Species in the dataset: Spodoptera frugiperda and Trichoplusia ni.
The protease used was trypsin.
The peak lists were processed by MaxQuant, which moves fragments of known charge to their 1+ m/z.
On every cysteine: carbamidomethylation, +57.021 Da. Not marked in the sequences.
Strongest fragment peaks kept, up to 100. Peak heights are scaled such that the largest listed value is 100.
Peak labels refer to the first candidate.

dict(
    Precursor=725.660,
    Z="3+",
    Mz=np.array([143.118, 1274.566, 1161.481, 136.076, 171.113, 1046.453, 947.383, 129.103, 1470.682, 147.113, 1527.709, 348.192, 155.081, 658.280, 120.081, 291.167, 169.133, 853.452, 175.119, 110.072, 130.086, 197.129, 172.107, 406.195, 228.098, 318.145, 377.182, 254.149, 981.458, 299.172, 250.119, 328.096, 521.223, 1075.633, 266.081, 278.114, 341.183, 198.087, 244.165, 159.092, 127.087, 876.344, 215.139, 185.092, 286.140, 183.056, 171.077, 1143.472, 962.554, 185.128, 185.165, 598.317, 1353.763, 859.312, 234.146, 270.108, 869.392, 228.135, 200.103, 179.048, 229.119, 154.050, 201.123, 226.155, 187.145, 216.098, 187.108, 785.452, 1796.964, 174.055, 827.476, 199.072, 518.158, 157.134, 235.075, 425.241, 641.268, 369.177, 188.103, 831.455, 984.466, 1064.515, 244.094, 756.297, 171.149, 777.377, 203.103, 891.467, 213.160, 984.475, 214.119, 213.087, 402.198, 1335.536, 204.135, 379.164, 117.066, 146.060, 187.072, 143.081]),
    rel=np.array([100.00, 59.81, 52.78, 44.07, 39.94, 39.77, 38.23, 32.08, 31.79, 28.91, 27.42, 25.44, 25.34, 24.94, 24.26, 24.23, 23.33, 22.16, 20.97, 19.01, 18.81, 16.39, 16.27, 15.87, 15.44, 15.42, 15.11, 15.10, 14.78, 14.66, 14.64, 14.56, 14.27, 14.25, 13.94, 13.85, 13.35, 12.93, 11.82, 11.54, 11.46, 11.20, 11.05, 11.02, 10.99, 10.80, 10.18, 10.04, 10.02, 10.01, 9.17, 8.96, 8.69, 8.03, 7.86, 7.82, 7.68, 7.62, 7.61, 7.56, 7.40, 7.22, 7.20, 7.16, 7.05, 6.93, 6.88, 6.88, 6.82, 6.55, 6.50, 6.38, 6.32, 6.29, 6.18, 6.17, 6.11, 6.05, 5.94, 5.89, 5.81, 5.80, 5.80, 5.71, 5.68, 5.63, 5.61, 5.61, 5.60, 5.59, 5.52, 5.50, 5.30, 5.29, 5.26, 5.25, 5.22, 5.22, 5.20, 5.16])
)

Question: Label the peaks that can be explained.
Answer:
* 110.072 = imm(H)
* 127.087 = int GP-CO
* 129.103 = y1-H2O
* 130.086 = y1-NH3
* 143.118 = a2
* 147.113 = y1
* 155.081 = int GP
* 159.092 = imm(W)
* 169.133 = int PV-CO
* 171.113 = b2
* 185.165 = int VL-CO
* 188.103 = int QS-CO
* 197.129 = int PV
* 198.087 = int QS-H2O
* 201.123 = int LD-CO
* 213.160 = int VL
* 216.098 = int QS
* 228.135 = int VQ
* 229.119 = int LD
* 234.146 = y2
* 235.075 = int SM(ox)
* 254.149 = int GPV
* 270.108 = int DGP
* 286.140 = int DVA
* 291.167 = y3
* 299.172 = b3
* 369.177 = b4-NH3
* 406.195 = y4
* 425.241 = int PVLD
* 521.223 = y5
* 658.280 = y6
* 876.344 = y7
* 947.383 = y8
* 1046.453 = y9
* 1143.472 = y10-H2O
* 1161.481 = y10
* 1274.566 = y11
* 1470.682 = y13
* 1527.709 = y14

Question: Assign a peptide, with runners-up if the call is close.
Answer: AVQSM(ox)DGPVLDVAW(diox)HDDGSK
Estimated probability: 90%